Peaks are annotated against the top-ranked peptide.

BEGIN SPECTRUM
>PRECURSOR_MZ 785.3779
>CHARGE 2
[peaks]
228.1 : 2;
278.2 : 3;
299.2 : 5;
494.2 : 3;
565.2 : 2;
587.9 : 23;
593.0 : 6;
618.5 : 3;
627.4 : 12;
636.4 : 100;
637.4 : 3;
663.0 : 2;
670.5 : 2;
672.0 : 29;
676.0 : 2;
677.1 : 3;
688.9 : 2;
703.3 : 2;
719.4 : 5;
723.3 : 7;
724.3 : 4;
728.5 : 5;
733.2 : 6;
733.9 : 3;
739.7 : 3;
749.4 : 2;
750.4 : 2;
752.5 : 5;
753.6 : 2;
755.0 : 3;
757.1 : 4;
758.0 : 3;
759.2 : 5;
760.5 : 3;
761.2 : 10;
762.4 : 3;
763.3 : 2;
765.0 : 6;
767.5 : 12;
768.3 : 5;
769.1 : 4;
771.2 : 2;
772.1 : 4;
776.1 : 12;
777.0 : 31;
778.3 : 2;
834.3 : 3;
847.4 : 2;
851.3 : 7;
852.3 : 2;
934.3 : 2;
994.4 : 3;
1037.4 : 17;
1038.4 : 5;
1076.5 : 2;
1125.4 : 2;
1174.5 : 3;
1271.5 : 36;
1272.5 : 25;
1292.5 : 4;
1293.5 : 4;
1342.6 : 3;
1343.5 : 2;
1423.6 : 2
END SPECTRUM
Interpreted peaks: 278.2 is y2+ +MK, 494.2 is y4+ +SE, 565.2 is y5+ +A, 723.3 is y7+ +SA, 851.3 is y8+ +Q, 1037.4 is y9+ +W, 1174.5 is y10+ +H, 587.9 is y10++, 1271.5 is y11+ +P, 1342.6 is y12+ +A, 672.0 is y12++, 728.5 is y13++ +L, 228.1 is b2+ +NL, 299.2 is b3+ +A, 719.4 is b6+ +PHW, 847.4 is b7+ +Q, 934.3 is b8+ +S, 1076.5 is b10+ +AA, 1292.5 is b12+ +SE, 1423.6 is b13+ +M, 834.3 is y8-NH3+, 627.4 is y11-H2O++, 636.4 is y11++ or y6+, 776.1 is prec-H2O++, 724.3 is y7+ isotope, 852.3 is y8+ isotope, 1038.4 is y9+ isotope, 1272.5 is y11+ isotope, 1293.5 is b12+ isotope, 1343.5 is y12+ isotope
Hits:
* NLAPHWQSAASEMK [99%]
Mods: none
Monoisotopic mass: 1568.7406 Da
Mass error: +0.4 ppm
Order not fixed by the main ion series: S11-E12

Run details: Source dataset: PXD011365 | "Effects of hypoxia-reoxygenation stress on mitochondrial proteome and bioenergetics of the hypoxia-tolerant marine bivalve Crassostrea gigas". The origin of the sample is Magallana gigas. Experimental condition: material: gill mitochondria; extract: phosphoprotein-enriched mitochondrial proteins. Protease: trypsin. Fragment m/z values are accurate only to about 0.5.